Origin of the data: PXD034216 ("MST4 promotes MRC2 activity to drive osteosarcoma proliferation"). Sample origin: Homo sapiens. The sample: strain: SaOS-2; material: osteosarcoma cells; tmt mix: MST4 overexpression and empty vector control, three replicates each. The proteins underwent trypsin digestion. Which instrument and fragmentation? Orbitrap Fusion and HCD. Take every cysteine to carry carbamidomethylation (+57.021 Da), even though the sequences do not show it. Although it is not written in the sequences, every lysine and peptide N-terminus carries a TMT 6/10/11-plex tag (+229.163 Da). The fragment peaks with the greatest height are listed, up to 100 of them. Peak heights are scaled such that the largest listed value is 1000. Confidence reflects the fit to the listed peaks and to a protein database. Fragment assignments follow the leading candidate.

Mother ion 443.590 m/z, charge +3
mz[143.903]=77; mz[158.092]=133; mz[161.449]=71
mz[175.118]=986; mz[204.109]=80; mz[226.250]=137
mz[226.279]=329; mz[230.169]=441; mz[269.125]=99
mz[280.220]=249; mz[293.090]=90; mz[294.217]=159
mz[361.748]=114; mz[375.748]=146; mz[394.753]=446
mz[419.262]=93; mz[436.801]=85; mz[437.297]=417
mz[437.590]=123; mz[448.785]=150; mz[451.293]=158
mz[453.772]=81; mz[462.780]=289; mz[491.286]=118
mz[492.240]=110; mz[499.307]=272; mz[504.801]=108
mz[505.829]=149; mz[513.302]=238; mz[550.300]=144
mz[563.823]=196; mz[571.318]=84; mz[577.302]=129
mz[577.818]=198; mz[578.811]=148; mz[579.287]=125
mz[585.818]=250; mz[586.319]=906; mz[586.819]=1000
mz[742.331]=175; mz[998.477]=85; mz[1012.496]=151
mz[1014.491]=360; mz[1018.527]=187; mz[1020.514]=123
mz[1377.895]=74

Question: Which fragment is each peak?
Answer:
ion	m/z
y1-NH3	158.092
y1	175.118
tag ion	230.169
b1++	294.217
b2++	375.748
b3++	419.262
precursor-H2O+++	437.590
b4-H2O++	453.772
b4++	462.780
y4	492.240
b5++	513.302
b6++	577.818
y6	742.331

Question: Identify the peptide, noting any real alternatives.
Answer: KYSSTER
Probability correct: 0.99
Other candidates: none in contention

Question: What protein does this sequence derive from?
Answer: DnaJ homolog subfamily C member 13 (DNAJC13, O75165), residues 305 to 311.

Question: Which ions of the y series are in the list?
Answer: y1, y4 and y6.

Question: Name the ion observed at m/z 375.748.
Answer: You are looking at b2++ at m/z 375.748, which corresponds to the first 2 residues (KY), charge 2+.

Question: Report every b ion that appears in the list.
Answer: b1, b2, b3, b4, b5 and b6.